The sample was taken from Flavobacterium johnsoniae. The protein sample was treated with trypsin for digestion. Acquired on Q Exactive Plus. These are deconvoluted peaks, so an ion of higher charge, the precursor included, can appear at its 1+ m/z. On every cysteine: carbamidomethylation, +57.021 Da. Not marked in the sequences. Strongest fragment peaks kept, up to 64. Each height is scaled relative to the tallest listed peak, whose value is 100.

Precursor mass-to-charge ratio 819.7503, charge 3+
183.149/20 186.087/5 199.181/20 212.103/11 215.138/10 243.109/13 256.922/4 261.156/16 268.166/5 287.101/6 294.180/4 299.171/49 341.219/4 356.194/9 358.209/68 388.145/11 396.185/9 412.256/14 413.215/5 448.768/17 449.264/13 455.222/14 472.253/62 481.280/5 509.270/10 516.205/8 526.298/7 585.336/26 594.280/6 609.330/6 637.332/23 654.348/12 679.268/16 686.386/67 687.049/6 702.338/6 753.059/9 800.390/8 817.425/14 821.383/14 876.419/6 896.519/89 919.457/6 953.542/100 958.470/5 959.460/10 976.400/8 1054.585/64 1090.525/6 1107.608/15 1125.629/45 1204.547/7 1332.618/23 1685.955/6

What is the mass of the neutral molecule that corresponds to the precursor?
M = (m/z − 1.00728) × 3 = 2456.229 Da.

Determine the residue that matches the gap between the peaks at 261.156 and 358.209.
A difference of 97.053 is observed; it matches proline (P), residue mass 97.053.

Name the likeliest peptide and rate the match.
1) IGQLNQYTGDNQATGPITINPNK, 99%

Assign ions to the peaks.
953.542 [y9], 896.519 [y8], 358.209 [y3], 686.386 [y6], 1054.585 [y10], 472.253 [y4], 299.171 [b3], 1125.629 [y11], 585.336 [y5], 637.332 [b6-17], 1332.618 [b12], 448.768 [y8^2+], 261.156 [y2], 1107.608 [y11-18], 455.222 [y4-17], 817.425 [b7], 412.256 [b4], 243.109 [NQ internal], 212.103 [NP internal], 388.145 [TGDN internal], 215.138 [IT internal], 509.270 [b5-17], 356.194 [QLN internal], 800.390 [b7-17], 526.298 [b5], 1204.547 [b11], 287.101 [GDN internal], 1090.525 [b10], 413.215 [GQLN internal], 958.470 [b9-17], 186.087 [GQ internal], 268.166 [GPI internal]

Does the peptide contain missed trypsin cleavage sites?
Count: 0.

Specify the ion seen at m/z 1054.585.
The ion observed at m/z 1054.585 is y10. It represents the last 10 residues (TGPITINPNK), charge 1+.